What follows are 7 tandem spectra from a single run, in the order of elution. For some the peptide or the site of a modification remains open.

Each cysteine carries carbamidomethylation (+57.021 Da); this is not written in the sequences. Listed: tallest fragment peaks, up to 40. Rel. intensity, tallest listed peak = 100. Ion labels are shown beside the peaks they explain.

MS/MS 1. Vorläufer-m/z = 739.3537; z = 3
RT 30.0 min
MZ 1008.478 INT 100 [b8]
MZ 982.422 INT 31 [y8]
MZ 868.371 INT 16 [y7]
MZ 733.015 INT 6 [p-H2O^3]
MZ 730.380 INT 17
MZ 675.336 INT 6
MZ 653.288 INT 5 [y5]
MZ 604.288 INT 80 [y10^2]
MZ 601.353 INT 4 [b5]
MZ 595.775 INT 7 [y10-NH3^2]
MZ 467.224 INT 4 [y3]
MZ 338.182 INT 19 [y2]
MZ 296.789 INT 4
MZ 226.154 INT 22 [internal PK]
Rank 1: RMTVIEYDPKNSQADEYR selected as M+1
Confidence: 90%
Could also be: nothing close
Elemental formula: C94H147N27O33S

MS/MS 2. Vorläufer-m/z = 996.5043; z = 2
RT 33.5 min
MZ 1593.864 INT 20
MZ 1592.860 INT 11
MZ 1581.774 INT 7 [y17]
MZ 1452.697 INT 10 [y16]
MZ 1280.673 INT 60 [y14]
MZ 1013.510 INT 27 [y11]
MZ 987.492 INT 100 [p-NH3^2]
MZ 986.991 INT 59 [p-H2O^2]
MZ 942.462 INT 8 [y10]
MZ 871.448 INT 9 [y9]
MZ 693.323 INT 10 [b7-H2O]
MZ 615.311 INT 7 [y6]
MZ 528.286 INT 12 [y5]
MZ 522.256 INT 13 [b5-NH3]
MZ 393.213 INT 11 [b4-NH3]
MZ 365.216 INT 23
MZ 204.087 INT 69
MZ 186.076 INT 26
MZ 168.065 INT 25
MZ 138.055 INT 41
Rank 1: QPALEGDPAVAAGQASPGAQR selected as M+1
Confidence: 90%
Could also be: nothing close
Elemental formula: C83H135N27O30

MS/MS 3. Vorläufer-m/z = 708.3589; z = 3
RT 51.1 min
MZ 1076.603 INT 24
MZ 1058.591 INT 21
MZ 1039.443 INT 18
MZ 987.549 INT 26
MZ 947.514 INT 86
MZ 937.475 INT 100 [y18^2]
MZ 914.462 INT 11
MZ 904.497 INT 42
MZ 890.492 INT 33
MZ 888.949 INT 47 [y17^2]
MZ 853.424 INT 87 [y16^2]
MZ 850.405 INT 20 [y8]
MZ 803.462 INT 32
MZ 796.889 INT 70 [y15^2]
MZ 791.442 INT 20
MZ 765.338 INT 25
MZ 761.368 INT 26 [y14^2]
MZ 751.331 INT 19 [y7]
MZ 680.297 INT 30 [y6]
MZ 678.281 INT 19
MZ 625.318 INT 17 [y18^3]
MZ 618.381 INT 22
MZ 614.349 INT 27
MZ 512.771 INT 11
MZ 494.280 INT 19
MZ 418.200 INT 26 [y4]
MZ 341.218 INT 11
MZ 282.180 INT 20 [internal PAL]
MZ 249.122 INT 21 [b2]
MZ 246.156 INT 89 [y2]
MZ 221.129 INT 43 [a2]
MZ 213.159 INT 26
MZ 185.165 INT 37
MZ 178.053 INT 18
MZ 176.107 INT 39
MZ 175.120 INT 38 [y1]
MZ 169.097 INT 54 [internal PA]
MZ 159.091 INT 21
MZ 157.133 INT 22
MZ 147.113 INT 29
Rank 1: FTPALATLREGDVAFDGDAR selected as M+1
Confidence: 99%
Could also be: nothing close
Elemental formula: C93H144N26O31

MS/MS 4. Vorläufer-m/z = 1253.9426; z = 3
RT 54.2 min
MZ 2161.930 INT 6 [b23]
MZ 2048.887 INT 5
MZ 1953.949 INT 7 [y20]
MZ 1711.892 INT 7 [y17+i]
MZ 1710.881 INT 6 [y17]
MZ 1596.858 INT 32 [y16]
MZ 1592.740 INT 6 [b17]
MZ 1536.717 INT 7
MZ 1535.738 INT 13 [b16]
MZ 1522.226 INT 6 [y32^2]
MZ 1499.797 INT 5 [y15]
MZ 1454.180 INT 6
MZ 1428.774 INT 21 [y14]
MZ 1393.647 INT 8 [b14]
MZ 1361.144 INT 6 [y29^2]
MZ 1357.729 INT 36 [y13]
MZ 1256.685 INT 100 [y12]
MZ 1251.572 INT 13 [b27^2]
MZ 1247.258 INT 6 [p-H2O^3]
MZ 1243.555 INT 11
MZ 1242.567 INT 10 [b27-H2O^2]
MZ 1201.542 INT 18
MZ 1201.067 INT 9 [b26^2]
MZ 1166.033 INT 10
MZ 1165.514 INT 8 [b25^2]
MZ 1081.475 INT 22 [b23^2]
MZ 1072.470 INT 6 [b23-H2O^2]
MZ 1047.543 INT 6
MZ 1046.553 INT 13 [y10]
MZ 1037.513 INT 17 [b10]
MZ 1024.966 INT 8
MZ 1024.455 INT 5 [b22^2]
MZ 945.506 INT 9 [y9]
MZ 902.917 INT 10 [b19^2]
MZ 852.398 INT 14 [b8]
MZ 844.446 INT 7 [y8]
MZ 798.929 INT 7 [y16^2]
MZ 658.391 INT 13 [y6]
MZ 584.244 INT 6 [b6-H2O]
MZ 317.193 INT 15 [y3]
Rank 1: AADGTWLHGKPGSDAAGPDGGENPAATPLTTADLLDAAR selected as M+2
Confidence: 90%
Could also be: nothing close
Elemental formula: C160H249N47O58

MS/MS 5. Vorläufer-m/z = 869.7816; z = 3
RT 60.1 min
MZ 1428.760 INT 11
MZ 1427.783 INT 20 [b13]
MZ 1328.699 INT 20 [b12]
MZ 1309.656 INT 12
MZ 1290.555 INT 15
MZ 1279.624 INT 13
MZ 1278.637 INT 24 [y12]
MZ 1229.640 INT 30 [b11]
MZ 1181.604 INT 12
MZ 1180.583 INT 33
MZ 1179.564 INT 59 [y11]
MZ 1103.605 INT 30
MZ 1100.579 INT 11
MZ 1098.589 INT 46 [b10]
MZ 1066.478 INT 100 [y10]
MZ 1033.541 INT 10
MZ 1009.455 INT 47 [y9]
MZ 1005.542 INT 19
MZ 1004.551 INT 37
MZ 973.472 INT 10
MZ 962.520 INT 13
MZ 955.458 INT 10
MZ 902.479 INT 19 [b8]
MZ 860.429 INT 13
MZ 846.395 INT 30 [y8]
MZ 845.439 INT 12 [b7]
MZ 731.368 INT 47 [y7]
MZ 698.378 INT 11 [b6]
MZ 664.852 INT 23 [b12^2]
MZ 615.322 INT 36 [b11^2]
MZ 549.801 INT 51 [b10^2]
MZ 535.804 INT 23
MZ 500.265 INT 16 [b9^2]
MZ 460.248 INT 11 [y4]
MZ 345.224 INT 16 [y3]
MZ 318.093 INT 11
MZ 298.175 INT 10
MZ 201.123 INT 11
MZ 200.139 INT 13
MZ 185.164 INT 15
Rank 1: VAREEIFGPVMVVIGYDGVDDAVR selected as M+1
Confidence: 99%
Could also be: nothing close
Elemental formula: C116H184N30O36S

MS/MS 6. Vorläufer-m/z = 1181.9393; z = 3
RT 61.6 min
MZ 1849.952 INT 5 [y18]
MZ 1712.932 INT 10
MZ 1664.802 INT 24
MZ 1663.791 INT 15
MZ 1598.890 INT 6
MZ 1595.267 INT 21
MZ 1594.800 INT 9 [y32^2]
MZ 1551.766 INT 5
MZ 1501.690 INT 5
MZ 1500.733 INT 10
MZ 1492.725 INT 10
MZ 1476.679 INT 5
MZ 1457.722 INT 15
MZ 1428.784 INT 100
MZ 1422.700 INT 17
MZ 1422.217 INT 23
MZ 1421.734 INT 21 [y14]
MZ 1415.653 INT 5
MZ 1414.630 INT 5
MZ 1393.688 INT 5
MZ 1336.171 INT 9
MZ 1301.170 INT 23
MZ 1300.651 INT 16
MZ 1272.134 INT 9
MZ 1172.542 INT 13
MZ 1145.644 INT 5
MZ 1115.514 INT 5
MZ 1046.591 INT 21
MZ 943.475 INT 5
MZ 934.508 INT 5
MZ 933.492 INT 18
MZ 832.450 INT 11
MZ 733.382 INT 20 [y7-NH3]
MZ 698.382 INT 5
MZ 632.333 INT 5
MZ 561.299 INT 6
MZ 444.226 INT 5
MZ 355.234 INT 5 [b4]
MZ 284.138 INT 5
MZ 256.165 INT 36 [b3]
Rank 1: AAIVHTDHVDGPGAPLAALDTVIEIGGDSVGVNYAK selected as M+1
Confidence: 55%
Could also be: AAIVHTDHVDGPGAPLAALDTVIEIGGDSVGVN[Deamidated]YAK (5%)
The extra dalton could be deamidation or an isotope peak.

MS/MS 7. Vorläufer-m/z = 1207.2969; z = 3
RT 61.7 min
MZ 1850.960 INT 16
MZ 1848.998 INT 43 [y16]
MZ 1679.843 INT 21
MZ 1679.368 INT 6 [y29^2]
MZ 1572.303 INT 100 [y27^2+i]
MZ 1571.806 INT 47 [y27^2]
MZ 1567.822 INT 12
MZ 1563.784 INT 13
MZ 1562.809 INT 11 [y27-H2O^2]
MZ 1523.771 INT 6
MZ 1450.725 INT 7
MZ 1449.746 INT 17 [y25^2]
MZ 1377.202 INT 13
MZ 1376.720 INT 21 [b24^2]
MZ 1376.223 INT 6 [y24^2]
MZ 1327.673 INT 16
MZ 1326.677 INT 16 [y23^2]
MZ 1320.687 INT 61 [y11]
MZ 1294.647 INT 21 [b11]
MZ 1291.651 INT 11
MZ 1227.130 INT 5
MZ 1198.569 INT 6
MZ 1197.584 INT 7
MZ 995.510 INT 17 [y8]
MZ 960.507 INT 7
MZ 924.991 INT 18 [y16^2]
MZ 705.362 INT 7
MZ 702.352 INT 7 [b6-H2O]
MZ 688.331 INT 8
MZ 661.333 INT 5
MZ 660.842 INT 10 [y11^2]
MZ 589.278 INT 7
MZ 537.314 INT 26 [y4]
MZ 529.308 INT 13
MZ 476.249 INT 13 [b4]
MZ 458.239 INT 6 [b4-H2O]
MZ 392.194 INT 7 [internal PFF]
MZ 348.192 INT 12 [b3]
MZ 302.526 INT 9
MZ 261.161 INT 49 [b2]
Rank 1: FLSQPFFVAEQFTNIPGKFVPLDETIDSFKR selected as M+2
Confidence: 80%
Could also be: FLSQPFFVAEQFTN[Deamidated]IPGKFVPLDETIDSFKR selected as M+1 (5%)
The extra dalton could be deamidation or an isotope peak.

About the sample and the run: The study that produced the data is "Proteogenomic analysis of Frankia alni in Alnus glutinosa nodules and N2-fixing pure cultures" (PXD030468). Taxonomy: Frankia alni. Proteogenomic comparison of the nitrogen-fixing actinobacterium Frankia alni in symbiosis (Alnus glutinosa root nodules, 21 days after inoculation) with nitrogen-replete pure cultures grown on propionate and ammonium. Proteins were quantified by spectral counting to find those more or less abundant in nodules. Recorded for this sample: strain: ACN14a. Digestion of the proteins employed trypsin. Measurements were performed with Q Exactive HF as the instrument.